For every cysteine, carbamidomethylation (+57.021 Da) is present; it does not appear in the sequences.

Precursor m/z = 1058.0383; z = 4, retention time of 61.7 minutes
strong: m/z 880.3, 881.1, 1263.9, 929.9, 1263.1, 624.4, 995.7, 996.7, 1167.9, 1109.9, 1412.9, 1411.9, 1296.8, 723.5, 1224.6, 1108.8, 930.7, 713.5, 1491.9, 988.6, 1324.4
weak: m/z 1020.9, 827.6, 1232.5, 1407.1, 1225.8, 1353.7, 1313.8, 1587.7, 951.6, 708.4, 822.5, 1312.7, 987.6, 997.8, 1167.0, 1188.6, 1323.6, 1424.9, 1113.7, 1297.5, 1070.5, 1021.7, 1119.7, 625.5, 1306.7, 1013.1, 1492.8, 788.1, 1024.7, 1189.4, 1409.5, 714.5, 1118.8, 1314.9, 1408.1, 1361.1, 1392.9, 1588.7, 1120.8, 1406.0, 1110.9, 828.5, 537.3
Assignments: no ion series assigned
Potential peptides: no peptide assigned
Neutral mass: 4228.124 Da

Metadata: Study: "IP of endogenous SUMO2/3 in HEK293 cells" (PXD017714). The origin of the sample is Homo sapiens. Sample details: strain: HEK293 Flp-In T-REx; material: cells; genotype: tetracycline-inducible BirA*-glucocorticoid receptor (wild type GR); treatment: vehicle (ethanol); time: 2 h; temperature: 37 °C (no heat shock); extract: SUMO2/3 immunoprecipitation. Proteolysis was carried out with trypsin. Data were collected with CID fragmentation on LTQ Orbitrap Elite. Fragment masses are of low resolution, good to about 0.5 m/z.